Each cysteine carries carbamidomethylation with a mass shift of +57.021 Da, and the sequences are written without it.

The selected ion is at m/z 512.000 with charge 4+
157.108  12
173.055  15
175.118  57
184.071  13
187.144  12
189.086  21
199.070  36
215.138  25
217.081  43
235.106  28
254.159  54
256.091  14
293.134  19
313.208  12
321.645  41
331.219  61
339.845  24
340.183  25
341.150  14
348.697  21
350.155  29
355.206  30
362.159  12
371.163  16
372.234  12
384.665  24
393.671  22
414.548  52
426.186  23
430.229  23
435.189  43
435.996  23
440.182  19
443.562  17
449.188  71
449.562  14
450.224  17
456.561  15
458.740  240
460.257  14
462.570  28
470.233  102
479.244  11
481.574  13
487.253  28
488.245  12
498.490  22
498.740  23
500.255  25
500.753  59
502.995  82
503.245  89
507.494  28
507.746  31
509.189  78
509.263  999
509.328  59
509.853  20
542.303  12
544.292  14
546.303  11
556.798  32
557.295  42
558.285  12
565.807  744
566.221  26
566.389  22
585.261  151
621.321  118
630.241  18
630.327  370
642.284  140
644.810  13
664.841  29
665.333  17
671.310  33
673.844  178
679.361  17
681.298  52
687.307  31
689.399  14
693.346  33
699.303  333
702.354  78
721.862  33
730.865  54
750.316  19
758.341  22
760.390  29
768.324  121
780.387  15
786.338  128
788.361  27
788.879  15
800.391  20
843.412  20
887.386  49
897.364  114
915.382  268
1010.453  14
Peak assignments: 175.118 = y1 | 331.219 = y2 | 460.257 = y3 | 348.697 = y5(2+) | 430.229 = y6(2+) | 458.740 = y7(2+) | 509.263 = y8(2+) | 339.845 = y8(3+) | 565.807 = y9(2+) | 630.327 = y10(2+) | 673.844 = y11(2+) | 449.562 = y11(3+) | 702.354 = y12(2+) | 730.865 = y13(2+) | 254.159 = b2 | 355.206 = b3 | 470.233 = b4 | 585.261 = b5 | 293.134 = b5(2+) | 642.284 = b6 | 321.645 = b6(2+) | 699.303 = b7 | 350.155 = b7(2+) | 786.338 = b8 | 393.671 = b8(2+) | 915.382 = b9 | 157.108 = y1-H2O | 313.208 = y2-H2O | 542.303 = y4-NH3 | 679.361 = y5-NH3 | 340.183 = y5-NH3(2+) | 450.224 = y7-NH3(2+) | 500.255 = y8-H2O(2+) | 500.753 = y8-NH3(2+) | 556.798 = y9-H2O(2+) | 557.295 = y9-NH3(2+) | 621.321 = y10-H2O(2+) | 664.841 = y11-H2O(2+) | 665.333 = y11-NH3(2+) | 693.346 = y12-H2O(2+) | 721.862 = y13-H2O(2+) | 681.298 = b7-H2O | 341.150 = b7-H2O(2+) | 768.324 = b8-H2O | 384.665 = b8-H2O(2+) | 897.364 = b9-H2O | 449.188 = b9-H2O(2+) | 1010.453 = b10-H2O | 671.310 = a7 | 758.341 = a8 | 887.386 = a9 | 507.494 = precursor-H2O(4+) | 507.746 = precursor-NH3(4+) | 173.055 = internal DG | 187.144 = internal IT-CO | 189.086 = internal TD-CO | 199.070 = internal TD-H2O | 215.138 = internal IT | 217.081 = internal TD
ID: RPTDDGGSEITGYHVERR - secure, 99%
Chemical formula: C84H133N29O31
Calculated monoisotopic mass: 2043.9722 Da
Intensity explained: 84%
Bonds covered: 15 of 17
Species: Mus musculus
Residues the ladder does not order: R1-P2, H14-V15

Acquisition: The analysed material came from Mus musculus. Recorded for this sample: material: tibialis anterior muscle (pooled); extract: diGly (K-ε-GG) ubiquitin remnant peptide enrichment. Peptides were produced with trypsin as the protease. Note that the data were acquired on Orbitrap Fusion Lumos with HCD fragmentation.